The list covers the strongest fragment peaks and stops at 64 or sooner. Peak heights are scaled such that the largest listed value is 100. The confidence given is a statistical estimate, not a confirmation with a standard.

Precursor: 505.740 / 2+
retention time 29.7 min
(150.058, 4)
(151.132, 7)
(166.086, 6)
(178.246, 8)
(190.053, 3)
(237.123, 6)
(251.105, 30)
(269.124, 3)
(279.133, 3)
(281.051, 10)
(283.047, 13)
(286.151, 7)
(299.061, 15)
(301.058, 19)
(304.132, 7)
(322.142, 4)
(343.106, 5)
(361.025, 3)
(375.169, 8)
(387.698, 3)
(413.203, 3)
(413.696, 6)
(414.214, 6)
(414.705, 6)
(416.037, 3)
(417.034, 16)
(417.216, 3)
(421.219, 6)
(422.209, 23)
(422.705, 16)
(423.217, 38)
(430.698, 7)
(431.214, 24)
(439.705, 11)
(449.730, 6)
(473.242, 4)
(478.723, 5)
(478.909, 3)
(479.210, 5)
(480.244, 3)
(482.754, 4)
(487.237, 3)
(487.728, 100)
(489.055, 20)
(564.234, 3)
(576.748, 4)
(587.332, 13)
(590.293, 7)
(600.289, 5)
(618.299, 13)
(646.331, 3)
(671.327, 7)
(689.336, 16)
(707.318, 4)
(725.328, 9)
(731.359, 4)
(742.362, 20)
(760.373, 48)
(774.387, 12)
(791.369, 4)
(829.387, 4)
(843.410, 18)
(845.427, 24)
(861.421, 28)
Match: ERFGQAATM
Posterior probability: 99%
Theoretical neutral mass: 1009.4651 Da; Share of listed intensity explained: 40%; Backbone bonds with an ion: 5 of 8; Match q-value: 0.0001; Protein: Non-POU domain-containing octamer-binding protein (NONO, Q15233); Neutral mass: 1009.465 Da; Order not fixed by the main ion series: E1-R2, F3-Q5
Ion assignments:
(150.058, 4) y1
(151.132, 7) none
(166.086, 6) none
(178.246, 8) none
(190.053, 3) none
(237.123, 6) none
(251.105, 30) y2
(269.124, 3) b2-NH3
(279.133, 3) none
(281.051, 10) none
(283.047, 13) none
(286.151, 7) b2
(299.061, 15) none
(301.058, 19) none
(304.132, 7) y3-H2O
(322.142, 4) y3
(343.106, 5) none
(361.025, 3) none
(375.169, 8) y4-H2O
(387.698, 3) none
(413.203, 3) none
(413.696, 6) none
(414.214, 6) none
(414.705, 6) none
(416.037, 3) none
(417.034, 16) none
(417.216, 3) none
(421.219, 6) none
(422.209, 23) b8-H2O(2+)
(422.705, 16) b8-NH3(2+)
(423.217, 38) none
(430.698, 7) none
(431.214, 24) b8(2+)
(439.705, 11) none
(449.730, 6) none
(473.242, 4) none
(478.723, 5) none
(478.909, 3) none
(479.210, 5) none
(480.244, 3) none
(482.754, 4) none
(487.237, 3) none
(487.728, 100) none
(489.055, 20) none
(564.234, 3) none
(576.748, 4) none
(587.332, 13) none
(590.293, 7) none
(600.289, 5) b5-H2O
(618.299, 13) b5
(646.331, 3) none
(671.327, 7) b6-H2O
(689.336, 16) b6
(707.318, 4) y7-H2O
(725.328, 9) y7
(731.359, 4) none
(742.362, 20) b7-H2O
(760.373, 48) b7
(774.387, 12) none
(791.369, 4) none
(829.387, 4) none
(843.410, 18) b8-H2O
(845.427, 24) none
(861.421, 28) b8

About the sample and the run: Sample source (organism): Homo sapiens. Recorded for this sample: material: CD34-enriched hematopoietic progenitor cells from mobilized blood; clinical group: benign (no hematological malignancy); extract: HLA class I peptides (W6/32 immunoaffinity); method: nano-LC-MS/MS, Orbitrap Fusion Lumos, CID, positive. Digestion enzyme: none used. Spectra were acquired by CID fragmentation.